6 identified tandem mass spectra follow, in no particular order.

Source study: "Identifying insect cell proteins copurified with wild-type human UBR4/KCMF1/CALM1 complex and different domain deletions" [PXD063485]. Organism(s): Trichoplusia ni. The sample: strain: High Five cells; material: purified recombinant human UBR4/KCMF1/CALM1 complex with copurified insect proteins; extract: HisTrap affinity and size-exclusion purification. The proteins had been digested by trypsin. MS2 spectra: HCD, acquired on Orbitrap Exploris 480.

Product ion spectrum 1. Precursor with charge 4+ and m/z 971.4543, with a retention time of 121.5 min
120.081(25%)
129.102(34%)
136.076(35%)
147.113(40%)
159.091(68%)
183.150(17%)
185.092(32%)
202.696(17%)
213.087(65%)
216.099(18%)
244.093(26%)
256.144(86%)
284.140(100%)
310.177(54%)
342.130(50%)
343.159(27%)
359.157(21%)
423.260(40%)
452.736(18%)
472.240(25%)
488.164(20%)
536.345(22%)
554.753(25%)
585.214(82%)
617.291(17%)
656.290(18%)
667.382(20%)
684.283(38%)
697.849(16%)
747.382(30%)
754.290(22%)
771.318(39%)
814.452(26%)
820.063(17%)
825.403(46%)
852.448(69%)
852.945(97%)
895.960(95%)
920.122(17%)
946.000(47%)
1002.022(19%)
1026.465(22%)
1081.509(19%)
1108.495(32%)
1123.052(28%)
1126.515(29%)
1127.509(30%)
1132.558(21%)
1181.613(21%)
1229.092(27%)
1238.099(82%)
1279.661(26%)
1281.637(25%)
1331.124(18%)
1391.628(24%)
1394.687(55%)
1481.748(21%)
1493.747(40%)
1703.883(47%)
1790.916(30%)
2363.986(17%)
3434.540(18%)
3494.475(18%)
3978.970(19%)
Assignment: LTEQYFENTPWPDENEVSPIVDNDHVFMILYK [0.90]
PTMs: none
Molecular formula: C178H256N40O56S
Protein's organism: Trichoplusia ni
Neutral mass: 3881.788 Da
Peak assignments: y1 = 147.113, y2 = 310.177, y3 = 423.260, y4 = 536.345, y5 = 667.382, y6 = 814.452, y10 = 1279.661, y11 = 1394.687, y11 2+ = 697.849, y12 = 1493.747, y12 2+ = 747.382, y14 = 1703.883, y14 2+ = 852.448, y15 = 1790.916, y15 2+ = 895.960, y21 3+ = 825.403, b4 = 472.240, b9 = 1126.515, y1-H2O = 129.102, y19-NH3 2+ = 1123.052, y21-NH3 2+ = 1229.092, b5-H2O = 617.291, b9-H2O = 1108.495, b11-H2O = 1391.628, int SP = 185.092, int PD = 213.087, int NT = 216.099, int EN = 244.093, int PW-CO = 256.144, int PW = 284.140, int PDE = 342.130, int NEV = 343.159, int TEQ = 359.157, int DENE = 488.164, int PDENE = 585.214, int PDENEV = 684.283, imm F = 120.081, imm Y = 136.076, imm W = 159.091, y14 2+ isotope = 852.945, b9 isotope = 1127.509

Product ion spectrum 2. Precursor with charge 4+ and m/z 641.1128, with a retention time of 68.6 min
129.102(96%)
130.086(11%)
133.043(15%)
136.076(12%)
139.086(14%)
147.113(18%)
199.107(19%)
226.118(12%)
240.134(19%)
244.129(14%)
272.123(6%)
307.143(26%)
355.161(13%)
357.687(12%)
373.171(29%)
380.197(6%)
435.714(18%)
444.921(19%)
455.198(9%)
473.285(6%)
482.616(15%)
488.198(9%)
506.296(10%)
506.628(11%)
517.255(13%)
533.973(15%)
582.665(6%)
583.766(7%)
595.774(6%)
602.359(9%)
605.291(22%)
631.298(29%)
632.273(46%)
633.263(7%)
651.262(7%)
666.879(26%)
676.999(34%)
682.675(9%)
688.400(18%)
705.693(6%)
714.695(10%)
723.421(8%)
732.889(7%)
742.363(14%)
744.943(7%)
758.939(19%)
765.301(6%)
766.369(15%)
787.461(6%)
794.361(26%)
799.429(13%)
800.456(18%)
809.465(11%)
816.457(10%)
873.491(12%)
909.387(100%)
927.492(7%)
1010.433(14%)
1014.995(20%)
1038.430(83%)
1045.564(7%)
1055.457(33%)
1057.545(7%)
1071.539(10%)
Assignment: TRGQLIQRLHELATQQGQDLKK [0.90]
PTMs: none
Molecular formula: C109H189N37O34
Protein's organism: Trichoplusia ni
Neutral mass: 2560.422 Da
Peak assignments: y1 = 147.113, y6 = 688.400, y7 = 816.457, y9 = 1045.564, b10 2+ = 602.359, b11 2+ = 666.879, b11 3+ = 444.921, b12 2+ = 723.421, b12 3+ = 482.616, b13 2+ = 758.939, b13 3+ = 506.296, b14 2+ = 809.465, b15 2+ = 873.491, b15 3+ = 582.665, y1-H2O = 129.102, y1-NH3 = 130.086, y7-NH3 = 799.429, y8-NH3 = 927.492, b14-H2O 2+ = 800.456, b13 3+ isotope = 506.628

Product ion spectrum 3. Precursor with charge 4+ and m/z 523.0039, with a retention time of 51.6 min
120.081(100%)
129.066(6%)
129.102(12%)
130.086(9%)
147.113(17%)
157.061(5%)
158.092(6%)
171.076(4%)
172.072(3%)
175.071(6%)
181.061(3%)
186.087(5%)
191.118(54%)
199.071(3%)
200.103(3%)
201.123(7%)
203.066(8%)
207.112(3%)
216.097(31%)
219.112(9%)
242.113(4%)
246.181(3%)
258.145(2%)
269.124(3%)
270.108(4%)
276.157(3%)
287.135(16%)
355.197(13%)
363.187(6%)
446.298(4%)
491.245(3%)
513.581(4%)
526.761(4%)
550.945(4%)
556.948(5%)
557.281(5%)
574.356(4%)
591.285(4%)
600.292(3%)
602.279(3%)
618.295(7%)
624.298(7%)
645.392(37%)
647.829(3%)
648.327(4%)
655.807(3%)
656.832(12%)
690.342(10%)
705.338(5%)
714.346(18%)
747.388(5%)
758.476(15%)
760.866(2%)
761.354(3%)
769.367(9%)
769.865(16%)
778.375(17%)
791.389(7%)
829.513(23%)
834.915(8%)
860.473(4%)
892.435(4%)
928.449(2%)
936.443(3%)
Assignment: AFSDIQDLRDHTAQQSEK [0.99]
PTMs: none
Molecular formula: C87H137N27O33
Protein's organism: Trichoplusia ni
Neutral mass: 2087.986 Da
Peak assignments: y1 = 147.113, y2 = 276.157, y3 = 363.187, y4 = 491.245, y6 = 690.342, y7 = 791.389, y8 = 928.449, y10 2+ = 600.292, y11 2+ = 656.832, y12 2+ = 714.346, y13 2+ = 778.375, y14 2+ = 834.915, y14 3+ = 556.948, y15 2+ = 892.435, y16 3+ = 624.298, b2 = 219.112, y1-H2O = 129.102, y1-NH3 = 130.086, y2-H2O = 258.145, y5-NH3 = 602.279, y10-H2O 2+ = 591.285, y11-H2O 2+ = 647.829, y12-H2O 2+ = 705.338, y13-H2O 2+ = 769.367, y13-NH3 2+ = 769.865, a2 = 191.118, int SD-CO = 175.071, int AQ = 200.103, int SD = 203.066, int QS = 216.097, imm F = 120.081, y14 3+ isotope = 557.281, y11-H2O 2+ isotope = 648.327

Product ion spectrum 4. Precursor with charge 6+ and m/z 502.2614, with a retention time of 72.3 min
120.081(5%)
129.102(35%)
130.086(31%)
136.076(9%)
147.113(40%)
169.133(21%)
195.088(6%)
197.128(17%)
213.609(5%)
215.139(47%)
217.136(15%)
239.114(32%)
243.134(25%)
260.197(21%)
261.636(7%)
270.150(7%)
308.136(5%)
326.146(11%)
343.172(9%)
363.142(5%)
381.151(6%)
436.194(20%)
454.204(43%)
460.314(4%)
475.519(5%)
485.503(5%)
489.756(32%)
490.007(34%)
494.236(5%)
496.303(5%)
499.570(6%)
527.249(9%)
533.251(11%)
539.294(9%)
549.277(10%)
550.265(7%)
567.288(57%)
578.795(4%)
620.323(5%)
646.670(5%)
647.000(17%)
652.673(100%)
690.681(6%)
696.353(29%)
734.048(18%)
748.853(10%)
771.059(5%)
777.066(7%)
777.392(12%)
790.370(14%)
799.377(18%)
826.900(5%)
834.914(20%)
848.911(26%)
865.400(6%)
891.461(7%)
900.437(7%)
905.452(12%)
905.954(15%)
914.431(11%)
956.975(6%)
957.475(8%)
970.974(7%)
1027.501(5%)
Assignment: THSQLLELMPERSGNAHTRNFETVLK [0.90]
PTMs: none
Molecular formula: C129H210N40O41S
Protein's organism: Trichoplusia ni
Neutral mass: 3007.525 Da
Peak assignments: y1 = 147.113, y2 = 260.197, y4 = 460.314, y16 3+ = 620.323, y17 3+ = 652.673, y18 3+ = 696.353, y19 3+ = 734.048, y20 3+ = 777.066, b2 = 239.114, b3 = 326.146, b4 = 454.204, b5 = 567.288, y1-H2O = 129.102, y1-NH3 = 130.086, b3-H2O = 308.136, b4-H2O = 436.194, b5-H2O = 549.277, b5-NH3 = 550.265, a5 = 539.294, int LE-CO = 215.139, int LE = 243.134, imm F = 120.081

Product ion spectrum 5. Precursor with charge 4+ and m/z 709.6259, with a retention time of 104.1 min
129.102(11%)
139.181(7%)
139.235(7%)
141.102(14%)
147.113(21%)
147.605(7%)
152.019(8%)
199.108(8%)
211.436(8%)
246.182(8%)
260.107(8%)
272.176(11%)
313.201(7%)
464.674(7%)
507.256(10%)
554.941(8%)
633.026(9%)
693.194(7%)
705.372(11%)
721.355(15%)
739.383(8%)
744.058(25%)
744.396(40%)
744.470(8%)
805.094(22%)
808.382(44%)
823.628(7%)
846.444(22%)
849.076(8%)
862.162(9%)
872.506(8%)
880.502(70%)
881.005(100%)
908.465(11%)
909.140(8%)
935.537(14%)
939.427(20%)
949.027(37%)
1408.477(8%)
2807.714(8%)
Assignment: LWSLSRTFPIRVFVGHMSDVTC[+57.0215]VK [0.90]
PTMs: carbamidomethylation on C22
Molecular formula: C129H203N35O33S2
Protein's organism: Trichoplusia ni
Neutral mass: 2834.474 Da
Peak assignments: y1 = 147.113, y2 = 246.182, y4 = 507.256, y6 = 721.355, y7 = 808.382, y8 = 939.427, b15 2+ = 880.502, b16 2+ = 949.027, b16 3+ = 633.026, b19 3+ = 744.058, y1-H2O = 129.102, a2 = 272.176, precursor-NH3 4+ = 705.372, int C[+57.0215]V = 260.107, b19 3+ isotope = 744.396, b15 2+ isotope = 881.005

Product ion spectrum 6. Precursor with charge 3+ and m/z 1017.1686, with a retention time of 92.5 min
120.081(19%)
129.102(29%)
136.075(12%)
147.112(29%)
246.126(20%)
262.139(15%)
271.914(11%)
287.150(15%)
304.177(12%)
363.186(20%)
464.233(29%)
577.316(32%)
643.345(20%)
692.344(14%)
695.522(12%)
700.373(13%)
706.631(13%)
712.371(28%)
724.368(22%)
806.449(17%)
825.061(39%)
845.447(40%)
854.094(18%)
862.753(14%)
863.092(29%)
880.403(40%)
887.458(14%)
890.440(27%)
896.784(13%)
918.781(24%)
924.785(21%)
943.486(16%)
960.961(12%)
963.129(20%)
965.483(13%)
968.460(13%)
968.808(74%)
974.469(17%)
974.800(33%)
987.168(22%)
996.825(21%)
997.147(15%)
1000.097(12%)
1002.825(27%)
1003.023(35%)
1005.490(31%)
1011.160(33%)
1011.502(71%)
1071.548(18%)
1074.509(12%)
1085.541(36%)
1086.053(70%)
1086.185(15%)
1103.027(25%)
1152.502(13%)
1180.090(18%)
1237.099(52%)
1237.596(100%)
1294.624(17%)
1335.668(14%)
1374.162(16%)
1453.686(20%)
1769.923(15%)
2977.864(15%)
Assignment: FRLIAEDVQGRNVLC[+57.0215]NFHGMDLTTDK [0.99]
PTMs: carbamidomethylation on C15
Molecular formula: C131H209N39O41S2
Protein's organism: Trichoplusia ni
Neutral mass: 3048.484 Da
Peak assignments: y1 = 147.112, y2 = 262.139, y3 = 363.186, y4 = 464.233, y5 = 577.316, y6 = 692.344, y8 = 880.403, y16 2+ = 960.961, y19 2+ = 1103.027, b2 = 304.177, b7 = 845.447, b12 2+ = 700.373, b14 2+ = 806.449, b16 2+ = 943.486, b18 2+ = 1085.541, b21 2+ = 1237.099, y1-H2O = 129.102, b2-NH3 = 287.150, precursor-H2O 3+ = 1011.160, imm F = 120.081, precursor-H2O 3+ isotope = 1011.502, b21 2+ isotope = 1237.596